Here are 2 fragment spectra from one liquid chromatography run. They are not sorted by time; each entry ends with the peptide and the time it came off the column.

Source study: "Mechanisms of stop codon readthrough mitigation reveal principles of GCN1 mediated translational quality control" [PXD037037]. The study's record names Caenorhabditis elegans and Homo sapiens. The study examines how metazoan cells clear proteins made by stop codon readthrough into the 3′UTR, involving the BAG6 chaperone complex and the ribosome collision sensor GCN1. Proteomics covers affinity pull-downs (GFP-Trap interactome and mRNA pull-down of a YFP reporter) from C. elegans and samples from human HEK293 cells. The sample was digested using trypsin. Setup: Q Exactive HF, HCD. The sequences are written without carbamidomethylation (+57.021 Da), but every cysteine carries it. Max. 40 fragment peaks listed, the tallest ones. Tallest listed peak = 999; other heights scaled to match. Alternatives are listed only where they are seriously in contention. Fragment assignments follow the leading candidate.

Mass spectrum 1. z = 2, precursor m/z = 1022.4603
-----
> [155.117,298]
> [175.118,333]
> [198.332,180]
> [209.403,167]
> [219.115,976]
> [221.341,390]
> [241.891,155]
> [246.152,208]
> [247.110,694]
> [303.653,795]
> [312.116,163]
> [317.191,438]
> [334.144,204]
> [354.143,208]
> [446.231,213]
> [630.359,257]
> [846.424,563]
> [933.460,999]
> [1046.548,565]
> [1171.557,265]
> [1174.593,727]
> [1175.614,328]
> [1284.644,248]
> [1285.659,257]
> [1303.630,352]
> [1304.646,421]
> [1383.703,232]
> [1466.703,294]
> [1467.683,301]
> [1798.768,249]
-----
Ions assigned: y(1)+ = 175.118, y(2)+ = 246.152, y(3)+ = 317.191, y(4)+ = 446.231, y(6)+ = 630.359, y(8)+ = 846.424, y(9)+ = 933.460, y(10)+ = 1046.548, y(11)+ = 1174.593, y(12)+ = 1303.630, y(13)+ = 1466.703, b(2)+ = 247.110, b(3)+ = 334.144, b(16)+ = 1798.768, y(12)-H2O+ = 1285.659, a(2)+ = 219.115
Candidates, best first:
1) M[+15.9949]VSDEYEQLSSEALEAAR [firm]
Recorded at 84.0 min

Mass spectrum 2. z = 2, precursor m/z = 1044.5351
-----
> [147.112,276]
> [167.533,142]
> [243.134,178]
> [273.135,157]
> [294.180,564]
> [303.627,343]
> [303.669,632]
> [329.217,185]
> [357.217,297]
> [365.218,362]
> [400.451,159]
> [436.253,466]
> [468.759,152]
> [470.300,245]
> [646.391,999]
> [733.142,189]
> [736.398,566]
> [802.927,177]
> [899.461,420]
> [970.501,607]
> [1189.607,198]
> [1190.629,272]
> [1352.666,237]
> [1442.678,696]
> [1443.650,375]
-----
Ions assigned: y(1)+ = 147.112, y(2)+ = 294.180, y(3)+ = 365.218, y(4)+ = 436.253, y(6)+ = 646.391, y(11)+ = 1189.607, y(12)+ = 1352.666, b(3)+ = 357.217, b(4)+ = 470.300, b(6)+ = 736.398, b(7)+ = 899.461, b(8)+ = 970.501, b(12)+ = 1442.678, int(LE) = 243.134
Candidates, best first:
1) RTVLEHYALEDDPLAAFK [firm]
Recorded at 136.5 min